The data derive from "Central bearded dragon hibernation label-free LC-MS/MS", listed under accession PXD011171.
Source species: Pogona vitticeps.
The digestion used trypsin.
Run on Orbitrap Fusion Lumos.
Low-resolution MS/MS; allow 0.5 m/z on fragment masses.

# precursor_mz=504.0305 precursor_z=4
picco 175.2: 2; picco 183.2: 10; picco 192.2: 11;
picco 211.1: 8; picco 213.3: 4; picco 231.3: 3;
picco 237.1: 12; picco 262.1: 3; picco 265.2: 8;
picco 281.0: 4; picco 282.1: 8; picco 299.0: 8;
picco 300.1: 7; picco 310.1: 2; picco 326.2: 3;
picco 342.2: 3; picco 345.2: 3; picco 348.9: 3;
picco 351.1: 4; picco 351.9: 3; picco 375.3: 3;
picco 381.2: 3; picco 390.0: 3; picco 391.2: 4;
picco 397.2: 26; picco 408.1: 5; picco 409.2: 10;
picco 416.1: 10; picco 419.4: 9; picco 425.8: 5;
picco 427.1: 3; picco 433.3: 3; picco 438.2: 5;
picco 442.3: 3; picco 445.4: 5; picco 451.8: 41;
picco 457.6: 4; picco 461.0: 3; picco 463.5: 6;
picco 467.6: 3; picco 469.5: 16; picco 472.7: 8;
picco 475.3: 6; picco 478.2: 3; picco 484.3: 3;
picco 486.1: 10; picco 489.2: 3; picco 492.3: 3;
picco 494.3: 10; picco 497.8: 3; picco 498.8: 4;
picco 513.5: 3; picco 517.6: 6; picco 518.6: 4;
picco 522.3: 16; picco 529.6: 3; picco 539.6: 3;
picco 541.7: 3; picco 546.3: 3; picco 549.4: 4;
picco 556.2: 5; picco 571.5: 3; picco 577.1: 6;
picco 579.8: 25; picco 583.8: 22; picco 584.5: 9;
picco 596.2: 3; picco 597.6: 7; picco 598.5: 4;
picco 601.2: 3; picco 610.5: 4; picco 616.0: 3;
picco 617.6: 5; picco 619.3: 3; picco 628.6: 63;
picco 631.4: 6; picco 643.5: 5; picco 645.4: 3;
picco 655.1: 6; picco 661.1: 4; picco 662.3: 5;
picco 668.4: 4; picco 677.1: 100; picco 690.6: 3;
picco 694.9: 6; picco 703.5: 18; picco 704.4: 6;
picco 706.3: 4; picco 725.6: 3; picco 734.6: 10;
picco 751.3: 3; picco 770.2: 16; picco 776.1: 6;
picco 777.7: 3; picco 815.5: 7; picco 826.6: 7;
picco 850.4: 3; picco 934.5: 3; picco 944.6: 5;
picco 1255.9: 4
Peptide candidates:
1. YTPLADPPDVELAKKVTR (prob. 99%)
Formula: C91H149N23O28
Calculated mass: 2012.0942 Da
Error: -0.7 ppm
Bonds covered: 12 of 17
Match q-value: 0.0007
Precursor neutral mass: 2012.093 Da
Stretches of unproven order: Y1-T2, P3-L4, L12-A13, V16-T17
Matched peaks:
- 175.2: y1
- 375.3: y3
- 631.4: y5
- 815.5: y7
- 944.6: y8
- 522.3: y9^2
- 579.8: y10^2
- 1255.9: y11
- 628.6: y11^2
- 419.4: y11^3
- 677.1: y12^2
- 451.8: y12^3
- 734.6: y13^2
- 770.2: y14^2
- 583.8: y16^3
- 265.2: b2
- 475.3: b4
- 546.3: b5
- 486.1: b9^2
- 237.1: a2